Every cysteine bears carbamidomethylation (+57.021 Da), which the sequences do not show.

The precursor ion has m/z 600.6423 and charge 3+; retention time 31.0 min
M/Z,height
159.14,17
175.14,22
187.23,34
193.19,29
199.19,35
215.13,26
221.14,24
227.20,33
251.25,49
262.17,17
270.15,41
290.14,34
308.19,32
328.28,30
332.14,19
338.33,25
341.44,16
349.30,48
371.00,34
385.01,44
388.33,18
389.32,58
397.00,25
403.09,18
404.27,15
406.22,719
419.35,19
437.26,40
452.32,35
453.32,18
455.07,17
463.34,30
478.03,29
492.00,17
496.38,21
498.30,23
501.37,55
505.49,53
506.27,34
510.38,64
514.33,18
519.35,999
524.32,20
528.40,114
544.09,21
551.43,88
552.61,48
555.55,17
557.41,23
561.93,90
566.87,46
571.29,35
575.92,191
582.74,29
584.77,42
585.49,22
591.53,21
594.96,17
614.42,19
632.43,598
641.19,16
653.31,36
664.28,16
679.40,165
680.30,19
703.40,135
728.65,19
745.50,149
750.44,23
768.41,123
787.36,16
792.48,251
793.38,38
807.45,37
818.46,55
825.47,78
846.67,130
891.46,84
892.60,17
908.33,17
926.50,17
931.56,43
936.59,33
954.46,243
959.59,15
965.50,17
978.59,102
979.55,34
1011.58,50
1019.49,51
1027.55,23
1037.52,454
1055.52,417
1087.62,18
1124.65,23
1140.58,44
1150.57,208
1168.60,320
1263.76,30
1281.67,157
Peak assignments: y1+ 175.14, b2+ 251.25, b3+ 338.33, y3+ 349.30, y4+ 406.22, b4+ 437.26, a5+ 496.38, y5-H2O+ 501.37, y5+ 519.35, b5+ 524.32, b10++ 528.40, b11-H2O++ 575.92, b11++ 584.77, y6+ 632.43, b6+ 653.31, y7+ 745.50, b7-H2O+ 750.44, b7+ 768.41, b8-H2O+ 807.45, b8+ 825.47, y8+ 846.67, b9+ 954.46, b10-H2O+ 1037.52, b10+ 1055.52, b11-H2O+ 1150.57, b11+ 1168.60, b12+ 1281.67
Call: LHSVSEDGETLLLGSSR
Certainty: 99%
Modified residues: none
Elemental formula: C75H126N22O29
Precursor error: -0.6 ppm
Matched intensity: 66%
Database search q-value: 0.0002
Neutral mass: 1798.905 Da

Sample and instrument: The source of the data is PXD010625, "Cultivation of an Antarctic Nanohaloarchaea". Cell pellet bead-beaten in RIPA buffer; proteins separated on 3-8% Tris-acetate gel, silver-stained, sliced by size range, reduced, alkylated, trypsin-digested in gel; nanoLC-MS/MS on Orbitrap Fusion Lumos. The sample: run type: fraction series; organism: Candidatus Nanohaloarchaeum antarcticus with Halorubrum lacusprofundi (enrichment co-culture); material: cells (whole cell protein extract); extract: SDS-PAGE gel slice, in-gel trypsin digest; fraction: gel slice 95-175 kDa. The protease here was trypsin. Acquired on Orbitrap Fusion Lumos. Fragment m/z values are accurate only to about 0.5.